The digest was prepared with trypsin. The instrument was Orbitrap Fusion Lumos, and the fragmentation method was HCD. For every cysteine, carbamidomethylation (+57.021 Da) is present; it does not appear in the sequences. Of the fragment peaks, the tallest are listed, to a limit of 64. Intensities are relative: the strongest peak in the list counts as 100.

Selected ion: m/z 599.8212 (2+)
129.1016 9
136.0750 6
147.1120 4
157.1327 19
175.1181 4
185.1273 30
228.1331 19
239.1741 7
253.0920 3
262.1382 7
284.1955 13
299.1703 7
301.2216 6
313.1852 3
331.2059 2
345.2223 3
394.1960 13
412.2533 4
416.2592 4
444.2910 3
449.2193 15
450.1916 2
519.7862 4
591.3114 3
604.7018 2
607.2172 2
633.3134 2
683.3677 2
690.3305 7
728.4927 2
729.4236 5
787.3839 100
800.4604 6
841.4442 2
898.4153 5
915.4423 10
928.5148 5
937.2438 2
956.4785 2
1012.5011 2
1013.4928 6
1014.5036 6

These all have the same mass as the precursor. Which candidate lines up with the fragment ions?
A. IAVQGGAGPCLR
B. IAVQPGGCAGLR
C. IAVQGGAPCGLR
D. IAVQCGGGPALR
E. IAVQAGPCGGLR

B

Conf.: secure, 99%
Marked peaks: 157.1327 [a2], 175.1181 [y1], 185.1273 [b2], 228.1331 [internal VQ], 284.1955 [b3], 299.1703 [internal AVQ], 345.2223 [y3], 394.1960 [y8²⁺], 412.2533 [b4], 416.2592 [y4], 591.3114 [p-NH3²⁺], 633.3134 [y6], 690.3305 [y7], 787.3839 [y8], 898.4153 [y9-NH3], 915.4423 [y9], 1014.5036 [y10]